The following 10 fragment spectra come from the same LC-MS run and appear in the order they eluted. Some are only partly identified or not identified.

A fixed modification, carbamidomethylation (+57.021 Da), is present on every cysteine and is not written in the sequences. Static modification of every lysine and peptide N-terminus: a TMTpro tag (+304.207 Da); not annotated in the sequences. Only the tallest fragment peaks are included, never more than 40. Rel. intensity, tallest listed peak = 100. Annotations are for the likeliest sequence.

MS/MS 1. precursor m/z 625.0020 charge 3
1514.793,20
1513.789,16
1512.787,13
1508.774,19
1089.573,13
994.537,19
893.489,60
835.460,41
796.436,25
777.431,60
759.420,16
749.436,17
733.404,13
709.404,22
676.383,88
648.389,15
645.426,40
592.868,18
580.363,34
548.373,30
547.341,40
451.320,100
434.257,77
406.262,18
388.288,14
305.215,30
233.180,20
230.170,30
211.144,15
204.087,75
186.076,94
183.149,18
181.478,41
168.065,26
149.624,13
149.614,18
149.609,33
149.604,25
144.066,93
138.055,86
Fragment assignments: y1 451.320, y2 580.363, y3 709.404, y4 796.436, y5 893.489, y6 994.537, b1 434.257, b2 547.341, b3 676.383, b4 777.431, b4-H2O 759.420, a1 406.262, a3 648.389, a4 749.436, oxonium HexNAc fragment 138.055, oxonium HexNAc fragment 144.066, oxonium HexNAc-2H2O 168.065, oxonium HexNAc-H2O 186.076, oxonium HexNAc 204.087, Y0 2+ 835.460, whole tag 305.215
Likeliest peptide: ELETPSEEK and O-linked sugar of composition HexNAc1 (+203.079 Da), position not fixed by the fragments, probability 90%

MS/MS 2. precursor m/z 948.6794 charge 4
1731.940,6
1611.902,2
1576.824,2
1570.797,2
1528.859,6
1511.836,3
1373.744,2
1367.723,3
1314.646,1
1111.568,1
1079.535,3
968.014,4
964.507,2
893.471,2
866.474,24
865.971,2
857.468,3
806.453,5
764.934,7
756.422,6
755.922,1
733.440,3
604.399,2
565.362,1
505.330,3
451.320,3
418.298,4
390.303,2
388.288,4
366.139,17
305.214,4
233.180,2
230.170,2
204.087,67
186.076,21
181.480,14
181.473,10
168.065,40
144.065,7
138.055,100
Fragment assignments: y1 451.320, y2 565.362, y7 1111.568, b1 418.298, b2 505.330, b3 604.399, b4 733.440, b5 893.471, b6 964.507, a1 390.303, oxonium HexNAc fragment 138.055, oxonium HexNAc fragment 144.065, oxonium HexNAc-2H2O 168.065, oxonium HexNAc-H2O 186.076, oxonium HexNAc 204.087, oxonium HexHexNAc 366.139, Y0 2+ 764.934, Y1 2+ 866.474, Y2 2+ 968.014, Y0 1528.859, Y1 1731.940, whole tag 305.214
Likeliest peptide: LSVECANK carrying about 2263 Da of N-glycan of unsettled composition, probability 90%

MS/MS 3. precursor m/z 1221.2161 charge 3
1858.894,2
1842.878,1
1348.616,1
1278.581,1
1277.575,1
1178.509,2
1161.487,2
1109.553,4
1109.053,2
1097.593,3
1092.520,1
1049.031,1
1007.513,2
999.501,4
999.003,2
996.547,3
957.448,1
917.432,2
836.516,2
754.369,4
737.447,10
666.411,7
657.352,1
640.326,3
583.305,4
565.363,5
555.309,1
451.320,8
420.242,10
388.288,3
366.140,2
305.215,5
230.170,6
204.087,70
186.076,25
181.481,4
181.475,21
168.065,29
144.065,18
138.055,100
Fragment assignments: y1 451.320, y2 565.363, y3 666.411, y4 737.447, y5 836.516, y6 996.547, y7 1097.593, b1 420.242, b2 583.305, b3 640.326, b4 754.369, b5 917.432, b7 1178.509, b8 1277.575, b9 1348.616, b7-NH3 1161.487, a2 555.309, oxonium HexNAc fragment 138.055, oxonium HexNAc fragment 144.065, oxonium HexNAc-2H2O 168.065, oxonium HexNAc-H2O 186.076, oxonium HexNAc 204.087, oxonium HexHexNAc 366.140, Y0 2+ 1007.513, Y1 2+ 1109.053, whole tag 305.215, Y1 2+ isotope 1109.553, b8 isotope 1278.581
Likeliest peptide: DYGNYTCVATNK, glycosylated (about 1648 Da of glycan, composition uncertain), probability 90%

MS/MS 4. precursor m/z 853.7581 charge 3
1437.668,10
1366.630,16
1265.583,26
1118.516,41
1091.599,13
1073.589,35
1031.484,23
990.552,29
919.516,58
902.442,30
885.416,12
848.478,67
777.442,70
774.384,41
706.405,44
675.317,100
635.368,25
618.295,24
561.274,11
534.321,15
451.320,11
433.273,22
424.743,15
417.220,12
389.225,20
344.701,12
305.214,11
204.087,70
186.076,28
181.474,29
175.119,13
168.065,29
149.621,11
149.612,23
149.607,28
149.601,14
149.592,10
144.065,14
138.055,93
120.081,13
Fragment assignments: no assignments
Likeliest peptide: no peptide assigned

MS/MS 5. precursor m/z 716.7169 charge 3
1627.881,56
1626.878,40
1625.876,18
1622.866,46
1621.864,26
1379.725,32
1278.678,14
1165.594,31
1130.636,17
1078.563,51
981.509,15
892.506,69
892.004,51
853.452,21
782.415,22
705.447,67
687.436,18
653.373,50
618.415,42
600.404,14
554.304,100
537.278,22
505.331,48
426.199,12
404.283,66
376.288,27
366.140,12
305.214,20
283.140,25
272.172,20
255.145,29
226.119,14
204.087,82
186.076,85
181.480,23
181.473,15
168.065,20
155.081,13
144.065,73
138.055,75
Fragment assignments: y2 272.172, y5 554.304, y6 653.373, y7 782.415, y8 853.452, y10 981.509, y11 1078.563, y12 1165.594, y13 1278.678, y14 1379.725, b1 404.283, b2 505.331, b3 618.415, b4 705.447, b9 1130.636, y2-NH3 255.145, y5-NH3 537.278, b3-H2O 600.404, b4-H2O 687.436, a1 376.288, oxonium HexNAc fragment 138.055, oxonium HexNAc fragment 144.065, oxonium HexNAc-2H2O 168.065, oxonium HexNAc-H2O 186.076, oxonium HexNAc 204.087, oxonium HexHexNAc 366.140, Y0 2+ 892.004, PG internal 155.081, QP internal 226.119, PGQ internal 283.140, PGAAE internal 426.199, whole tag 305.214, Y0 2+ isotope 892.506
Likeliest peptide: VTISPGAAEVPGQPR plus O-linked sugar of composition HexNAc1Hex1 (+365.132 Da), site not determined, probability 90%

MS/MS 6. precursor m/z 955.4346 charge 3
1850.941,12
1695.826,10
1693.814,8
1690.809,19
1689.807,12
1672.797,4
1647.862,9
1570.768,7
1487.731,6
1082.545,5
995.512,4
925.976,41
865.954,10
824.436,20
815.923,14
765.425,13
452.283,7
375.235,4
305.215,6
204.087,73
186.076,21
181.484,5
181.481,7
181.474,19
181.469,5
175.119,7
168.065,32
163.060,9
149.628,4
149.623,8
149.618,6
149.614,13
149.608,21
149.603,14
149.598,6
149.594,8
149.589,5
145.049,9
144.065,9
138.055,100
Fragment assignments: y1 175.119, y3 375.235, y6 765.425, y8 995.512, y9 1082.545, b1 452.283, oxonium HexNAc fragment 138.055, oxonium HexNAc fragment 144.065, oxonium HexNAc-2H2O 168.065, oxonium HexNAc-H2O 186.076, oxonium HexNAc 204.087, Y0 2+ 824.436, Y1 2+ 925.976, Y0 1647.862, Y1 1850.941, whole tag 305.215
Likeliest peptide: FN[Glycan:HexNAc2Hex5]STEYQVVTR, probability 90%
Precursor mass error: +0.1 ppm; Residues whose order the peaks leave open: T4-E5, Y6-V8, V9-T10

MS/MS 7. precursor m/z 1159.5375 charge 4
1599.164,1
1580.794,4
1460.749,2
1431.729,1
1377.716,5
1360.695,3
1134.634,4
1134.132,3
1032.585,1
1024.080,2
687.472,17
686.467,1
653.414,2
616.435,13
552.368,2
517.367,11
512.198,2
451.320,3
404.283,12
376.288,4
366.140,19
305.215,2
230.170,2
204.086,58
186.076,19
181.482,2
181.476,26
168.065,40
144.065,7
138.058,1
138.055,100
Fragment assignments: no assignments
Likeliest peptide: unassigned

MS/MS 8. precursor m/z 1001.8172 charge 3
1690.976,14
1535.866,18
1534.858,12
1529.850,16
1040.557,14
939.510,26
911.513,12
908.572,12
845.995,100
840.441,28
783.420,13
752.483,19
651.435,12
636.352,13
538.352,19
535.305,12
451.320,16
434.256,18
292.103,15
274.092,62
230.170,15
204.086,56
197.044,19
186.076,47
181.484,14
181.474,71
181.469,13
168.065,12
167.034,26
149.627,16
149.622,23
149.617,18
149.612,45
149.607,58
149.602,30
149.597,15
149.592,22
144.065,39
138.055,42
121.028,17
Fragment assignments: y1 451.320, y2 538.352, y3 651.435, y4 752.483, y6 908.572, b1 434.256, b2 535.305, b3 636.352, b4 783.420, b5 840.441, b6 939.510, b7 1040.557, a6 911.513, oxonium HexNAc fragment 138.055, oxonium HexNAc fragment 144.065, oxonium HexNAc-2H2O 168.065, oxonium HexNAc-H2O 186.076, oxonium HexNAc 204.086, oxonium NeuAc-H2O 274.092, oxonium NeuAc 292.103, Y0 2+ 845.995, Y0 1690.976
Likeliest peptide: ETTFGVTLSK with O-linked sugar of composition HexNAc2Hex2NeuAc2 (+1312.455 Da) (unlocalised), probability 90%

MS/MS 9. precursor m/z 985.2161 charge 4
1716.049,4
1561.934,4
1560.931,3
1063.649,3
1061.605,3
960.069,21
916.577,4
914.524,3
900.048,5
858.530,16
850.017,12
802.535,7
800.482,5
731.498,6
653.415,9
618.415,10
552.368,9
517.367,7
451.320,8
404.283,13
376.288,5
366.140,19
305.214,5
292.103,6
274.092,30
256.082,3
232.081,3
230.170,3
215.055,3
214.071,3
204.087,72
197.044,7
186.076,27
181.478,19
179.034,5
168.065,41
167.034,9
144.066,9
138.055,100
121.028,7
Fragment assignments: y1 451.320, y2 552.368, y3 653.415, y4 800.482, y5 914.524, b1 404.283, b2 517.367, b3 618.415, b4 731.498, b5 802.535, b6 916.577, b7 1063.649, a1 376.288, oxonium HexNAc fragment 138.055, oxonium HexNAc fragment 144.066, oxonium HexNAc-2H2O 168.065, oxonium HexNAc-H2O 186.076, oxonium HexNAc 204.087, oxonium NeuAc-H2O 274.092, oxonium NeuAc 292.103, oxonium HexHexNAc 366.140, Y0 2+ 858.530, Y1 2+ 960.069, Y2 2+ 1061.605, Y0 1716.049, whole tag 305.214
Likeliest peptide: VLTLANFTTK plus an N-glycan near 2222 Da; its composition is open, probability 90%

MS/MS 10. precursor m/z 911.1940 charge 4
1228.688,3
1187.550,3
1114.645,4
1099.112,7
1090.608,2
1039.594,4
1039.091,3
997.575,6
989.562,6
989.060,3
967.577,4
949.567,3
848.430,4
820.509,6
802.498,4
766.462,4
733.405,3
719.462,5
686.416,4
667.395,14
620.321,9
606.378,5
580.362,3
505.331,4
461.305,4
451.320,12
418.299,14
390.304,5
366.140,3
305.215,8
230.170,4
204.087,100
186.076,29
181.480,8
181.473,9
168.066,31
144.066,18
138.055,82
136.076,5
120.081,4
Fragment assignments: y1 451.320, y2 580.362, y3 667.395, y4 766.462, b1 418.299, b2 505.331, b3 606.378, b4 719.462, b5 820.509, b6 967.577, b7 1114.645, b8 1228.688, b5-H2O 802.498, b6-H2O 949.567, a1 390.304, oxonium HexNAc fragment 138.055, oxonium HexNAc fragment 144.066, oxonium HexNAc-2H2O 168.066, oxonium HexNAc-H2O 186.076, oxonium HexNAc 204.087, oxonium HexHexNAc 366.140, Y0 2+ 997.575, Y1 2+ 1099.112, imm. F 120.081, whole tag 305.215
Likeliest peptide: ISTLTFFNVSEK, glycosylated (about 1648 Da of glycan, composition uncertain), probability 90%

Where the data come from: Organisms in this study: Homo sapiens and Mus musculus. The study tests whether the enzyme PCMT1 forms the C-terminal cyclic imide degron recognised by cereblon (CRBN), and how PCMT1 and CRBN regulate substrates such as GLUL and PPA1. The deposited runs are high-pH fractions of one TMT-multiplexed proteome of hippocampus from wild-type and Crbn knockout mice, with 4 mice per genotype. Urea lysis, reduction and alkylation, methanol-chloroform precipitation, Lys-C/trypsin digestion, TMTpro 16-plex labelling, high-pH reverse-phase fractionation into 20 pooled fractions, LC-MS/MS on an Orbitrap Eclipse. Sample details: run type: fraction series; material: hippocampus; tmt channels: wild type and Crbn knockout mice (4 each); fraction: 4. The protease here was trypsin. Fragmentation by HCD; spectra measured on Orbitrap Eclipse.